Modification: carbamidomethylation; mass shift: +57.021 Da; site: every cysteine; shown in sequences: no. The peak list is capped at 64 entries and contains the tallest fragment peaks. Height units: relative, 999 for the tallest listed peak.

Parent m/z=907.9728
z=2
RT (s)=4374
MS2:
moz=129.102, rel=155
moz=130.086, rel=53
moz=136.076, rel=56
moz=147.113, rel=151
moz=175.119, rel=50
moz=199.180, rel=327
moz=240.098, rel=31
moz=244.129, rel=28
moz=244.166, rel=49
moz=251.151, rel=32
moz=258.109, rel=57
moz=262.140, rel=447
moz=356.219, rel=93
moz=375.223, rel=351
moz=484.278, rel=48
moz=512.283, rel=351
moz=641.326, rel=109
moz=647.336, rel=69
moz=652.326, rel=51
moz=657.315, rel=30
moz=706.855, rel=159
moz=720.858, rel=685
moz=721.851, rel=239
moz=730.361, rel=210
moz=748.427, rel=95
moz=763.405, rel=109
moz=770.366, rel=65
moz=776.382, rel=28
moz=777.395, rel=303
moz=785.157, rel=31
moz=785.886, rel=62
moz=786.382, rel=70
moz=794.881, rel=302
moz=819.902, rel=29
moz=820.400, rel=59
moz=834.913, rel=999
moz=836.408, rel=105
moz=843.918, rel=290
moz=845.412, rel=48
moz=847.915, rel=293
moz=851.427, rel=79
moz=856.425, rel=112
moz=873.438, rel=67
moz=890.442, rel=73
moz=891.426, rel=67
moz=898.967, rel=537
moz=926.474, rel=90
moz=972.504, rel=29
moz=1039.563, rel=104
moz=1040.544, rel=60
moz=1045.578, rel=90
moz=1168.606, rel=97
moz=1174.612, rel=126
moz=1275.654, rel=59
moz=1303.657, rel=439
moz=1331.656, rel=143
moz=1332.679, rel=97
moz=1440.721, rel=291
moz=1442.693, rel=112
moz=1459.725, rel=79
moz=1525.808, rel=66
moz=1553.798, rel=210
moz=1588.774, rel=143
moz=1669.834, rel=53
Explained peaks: 147.113 [y1+], 262.140 [y2+], 375.223 [y3+], 512.283 [y4+], 641.326 [y5+], 770.366 [y6+], 926.474 [y7+], 1039.563 [y8+], 1168.606 [y9+], 1331.656 [y10+], 1459.725 [y11+], 730.361 [y11++], 1588.774 [y12+], 794.881 [y12++], 851.427 [y13++], 356.219 [b3+], 484.278 [b4+], 647.336 [b5+], 776.382 [b6+], 1045.578 [b8+], 1174.612 [b9+], 1303.657 [b10+], 652.326 [b10++], 1440.721 [b11+], 720.858 [b11++], 1553.798 [b12+], 777.395 [b12++], 834.913 [b13++], 129.102 [y1-H2O+], 130.086 [y1-NH3+], 244.129 [y2-H2O+], 1442.693 [y11-NH3+], 721.851 [y11-NH3++], 785.886 [y12-H2O++], 786.382 [y12-NH3++], 199.180 [a2+], 1275.654 [a10+], 1525.808 [a12+], 898.967 [precursor-H2O++], 240.098 [int EQ-H2O], 251.151 [int HI], 258.109 [int EQ], 136.076 [immonium Y]
Rank 1: LIEQYELREEHIDK (near certain, 99%)
PTMs: none
Chemical formula: C80H127N21O27
Theoretical neutral mass: 1813.9210 Da
Precursor error: +5.5 ppm
Matched intensity: 81%
Protein: Alpha-taxilin (TXLNA, P40222)
Species: Homo sapiens
Stretches of unproven order: none

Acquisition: Source species: Homo sapiens. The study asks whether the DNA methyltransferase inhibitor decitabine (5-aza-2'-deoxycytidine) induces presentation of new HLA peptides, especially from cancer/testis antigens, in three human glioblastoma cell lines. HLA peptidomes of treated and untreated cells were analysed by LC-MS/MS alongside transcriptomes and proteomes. Sample conditions: material: glioblastoma cell line cells. Peptides were fragmented with HCD.